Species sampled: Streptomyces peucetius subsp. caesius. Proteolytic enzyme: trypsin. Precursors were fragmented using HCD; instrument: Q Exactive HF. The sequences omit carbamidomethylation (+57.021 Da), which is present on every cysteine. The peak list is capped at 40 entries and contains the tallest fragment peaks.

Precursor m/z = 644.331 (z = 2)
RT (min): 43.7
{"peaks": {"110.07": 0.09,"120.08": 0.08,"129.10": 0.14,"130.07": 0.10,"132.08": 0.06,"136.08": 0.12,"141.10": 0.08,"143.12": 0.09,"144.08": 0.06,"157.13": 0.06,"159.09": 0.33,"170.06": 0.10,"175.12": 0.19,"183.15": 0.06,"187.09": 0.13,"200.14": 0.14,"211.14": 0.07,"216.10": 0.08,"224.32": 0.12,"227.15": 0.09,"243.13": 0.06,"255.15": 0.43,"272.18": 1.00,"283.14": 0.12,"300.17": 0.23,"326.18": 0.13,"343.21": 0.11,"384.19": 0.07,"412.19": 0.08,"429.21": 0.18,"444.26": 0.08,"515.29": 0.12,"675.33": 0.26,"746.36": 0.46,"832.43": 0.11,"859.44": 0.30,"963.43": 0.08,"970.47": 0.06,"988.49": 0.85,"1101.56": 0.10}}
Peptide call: WIEIACATPAR
Reliability: 0.99
Modifications: only the fixed ones
Formula: C57H90N16O16S
Monoisotopic mass: 1286.6441 Da
Matched intensity: 62%
Protein: Dihydropyrimidinase (hydA, A0ABY6IEL8)
Position in protein: 369-379
Protein's organism: Streptomyces peucetius
Measured neutral mass: 1286.647 Da
Ions assigned:
272.18: a2
988.49: y9
746.36: y7
159.09: imm(W)
859.44: y8
675.33: y6
300.17: b2
175.12: y1
429.21: b3
326.18: y3-NH3
515.29: y5
343.21: y3
444.26: y4
243.13: internal IE
970.47: y9-H2O